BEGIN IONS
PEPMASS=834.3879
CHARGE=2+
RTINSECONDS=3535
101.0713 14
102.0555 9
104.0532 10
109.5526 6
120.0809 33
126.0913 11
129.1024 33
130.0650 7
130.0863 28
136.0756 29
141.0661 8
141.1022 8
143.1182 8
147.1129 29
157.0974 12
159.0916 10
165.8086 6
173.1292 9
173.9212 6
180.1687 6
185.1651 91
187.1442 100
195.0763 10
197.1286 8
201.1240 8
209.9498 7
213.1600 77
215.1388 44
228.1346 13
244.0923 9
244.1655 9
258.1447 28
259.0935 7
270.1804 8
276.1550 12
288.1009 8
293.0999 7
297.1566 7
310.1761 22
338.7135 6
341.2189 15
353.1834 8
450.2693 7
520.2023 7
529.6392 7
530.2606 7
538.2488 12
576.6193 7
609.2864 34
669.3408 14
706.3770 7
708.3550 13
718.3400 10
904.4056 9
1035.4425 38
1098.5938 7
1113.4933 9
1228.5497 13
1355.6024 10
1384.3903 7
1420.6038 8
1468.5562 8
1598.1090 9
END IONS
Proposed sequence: TLSSMIMADTSGYYK (prob. 0.99)
Modifications: none; Molecular formula: C72H114N16O25S2; Mass error: +1.8 ppm; Share of listed intensity explained: 36%; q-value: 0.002; Protein: Annexin A8 (Anxa8, O35640); Observed mass: 1666.761 Da; Residues whose order the peaks leave open: T1-L2, S3-I6, A8-D9, T10-S11, G12-Y13
Annotation: 104.0532 [Imm-M]; 129.1024 [y1-H2O]; 130.0863 [y1-NH3]; 136.0756 [Imm-Y]; 147.1129 [y1]; 187.1442 [a2]; 197.1286 [b2-H2O]; 215.1388 [b2]; 310.1761 [y2]; 530.2606 [y4]; 718.3400 [y6]; 904.4056 [y8]; 1035.4425 [y9]

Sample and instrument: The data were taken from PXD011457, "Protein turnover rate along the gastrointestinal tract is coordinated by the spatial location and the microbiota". Sample source (organism): Mus musculus. Recorded for this sample: treatment: germ-free. Proteolytic enzyme: trypsin. Precursor fragmentation: HCD.